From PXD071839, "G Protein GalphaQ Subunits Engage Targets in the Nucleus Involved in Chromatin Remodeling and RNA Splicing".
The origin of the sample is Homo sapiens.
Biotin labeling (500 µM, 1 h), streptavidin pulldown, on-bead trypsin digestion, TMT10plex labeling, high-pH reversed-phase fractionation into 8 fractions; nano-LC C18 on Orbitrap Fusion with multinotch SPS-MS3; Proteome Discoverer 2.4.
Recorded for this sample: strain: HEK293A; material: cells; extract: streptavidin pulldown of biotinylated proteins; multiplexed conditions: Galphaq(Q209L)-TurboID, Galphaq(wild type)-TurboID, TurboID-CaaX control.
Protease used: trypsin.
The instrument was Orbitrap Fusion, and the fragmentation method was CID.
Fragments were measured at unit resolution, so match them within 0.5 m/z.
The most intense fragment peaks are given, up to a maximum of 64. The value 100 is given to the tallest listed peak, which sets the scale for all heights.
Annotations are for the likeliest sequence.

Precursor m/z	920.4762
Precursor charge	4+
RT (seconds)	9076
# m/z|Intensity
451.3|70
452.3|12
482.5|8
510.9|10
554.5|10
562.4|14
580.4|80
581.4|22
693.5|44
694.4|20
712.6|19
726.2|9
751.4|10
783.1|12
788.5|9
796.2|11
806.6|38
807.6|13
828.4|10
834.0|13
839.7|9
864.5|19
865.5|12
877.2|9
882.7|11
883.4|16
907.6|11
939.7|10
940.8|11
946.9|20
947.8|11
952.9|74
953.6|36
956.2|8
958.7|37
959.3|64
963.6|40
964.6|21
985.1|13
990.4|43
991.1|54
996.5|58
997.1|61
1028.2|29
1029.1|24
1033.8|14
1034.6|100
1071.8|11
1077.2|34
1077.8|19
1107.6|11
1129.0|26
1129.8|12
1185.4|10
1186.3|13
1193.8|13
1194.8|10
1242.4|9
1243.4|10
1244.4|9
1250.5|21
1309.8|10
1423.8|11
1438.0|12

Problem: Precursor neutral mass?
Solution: The value is 3677.876 Da, the product of (m/z − 1.00728) and 4.

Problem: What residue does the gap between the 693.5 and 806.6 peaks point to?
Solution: The two peaks differ by 113.1; this matches leucine or isoleucine (L/I), residue mass 113.1.

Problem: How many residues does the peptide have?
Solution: 27 amino acid residues.

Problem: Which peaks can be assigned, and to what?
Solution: [(451.3, "y1"), (580.4, "y2"), (693.5, "y3"), (806.6, "y4"), (1033.8, "y6"), (958.7, "y13 2+"), (1243.4, "y18 2+"), (751.4, "b4"), (864.5, "b5"), (963.6, "b6"), (1107.6, "b8"), (1309.8, "b10"), (1423.8, "b11"), (882.7, "b14 2+"), (939.7, "b15 2+"), (990.4, "b16 2+"), (1193.8, "b19 2+"), (562.4, "y2-H2O"), (788.5, "y4-H2O"), (452.3, "y1 isotope"), (581.4, "y2 isotope"), (694.4, "y3 isotope"), (807.6, "y4 isotope"), (865.5, "b5 isotope"), (964.6, "b6 isotope")]

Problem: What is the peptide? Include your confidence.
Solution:
1) [TMTpro]-SPFDIVGSSDNPDQNTEDYLFQVILEK[TMTpro] (very high, 99%)

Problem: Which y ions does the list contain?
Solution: y1, y2, y3, y4, y6, y13 and y18.

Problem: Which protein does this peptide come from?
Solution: Protein kinase C iota type (PRKCI, P41743), residues 451 to 477.

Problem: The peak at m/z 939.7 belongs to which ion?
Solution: Peak at m/z 939.7, assigned b15 2+: the first 15 residues (SPFDIVGSSDNPDQN), charge 2+.